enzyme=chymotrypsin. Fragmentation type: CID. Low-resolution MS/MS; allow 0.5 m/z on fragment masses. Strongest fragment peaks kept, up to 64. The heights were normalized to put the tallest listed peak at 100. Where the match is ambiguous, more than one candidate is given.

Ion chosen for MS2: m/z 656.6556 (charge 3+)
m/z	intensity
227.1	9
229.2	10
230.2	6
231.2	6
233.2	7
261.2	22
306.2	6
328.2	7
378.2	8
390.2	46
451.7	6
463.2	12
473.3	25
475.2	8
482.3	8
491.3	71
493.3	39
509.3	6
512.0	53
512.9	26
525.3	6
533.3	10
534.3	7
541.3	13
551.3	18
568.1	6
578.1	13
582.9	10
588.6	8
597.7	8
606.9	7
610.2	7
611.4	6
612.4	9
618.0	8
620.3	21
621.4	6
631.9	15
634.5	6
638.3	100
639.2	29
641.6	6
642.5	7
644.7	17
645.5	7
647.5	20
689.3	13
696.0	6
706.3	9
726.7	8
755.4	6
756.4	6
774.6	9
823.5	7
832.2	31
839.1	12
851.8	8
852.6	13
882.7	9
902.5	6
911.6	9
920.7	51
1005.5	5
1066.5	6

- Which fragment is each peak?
  306.2 = y2; 451.7 = y8++; 482.3 = b8++; 491.3 = y4; 493.3 = b13+++; 578.1 = y5; 631.9 = b11++; 689.3 = y6-NH3; 696.0 = b12++; 706.3 = y6; 774.6 = y14++; 832.2 = b15++; 839.1 = y15++; 882.7 = b16++; 902.5 = y8; 911.6 = y16-H2O++; 920.7 = y16++; 1005.5 = y9; 1066.5 = b9

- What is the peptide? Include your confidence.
  KYEIKEGDCPVQSGKTW
Confidence: 99%

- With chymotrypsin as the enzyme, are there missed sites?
  1: after Y2.

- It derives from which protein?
  Kininogen-1 (KNG1, P01042), residues 75 to 91.

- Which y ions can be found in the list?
  y2, y4, y5, y6, y8, y9, y14, y15 and y16.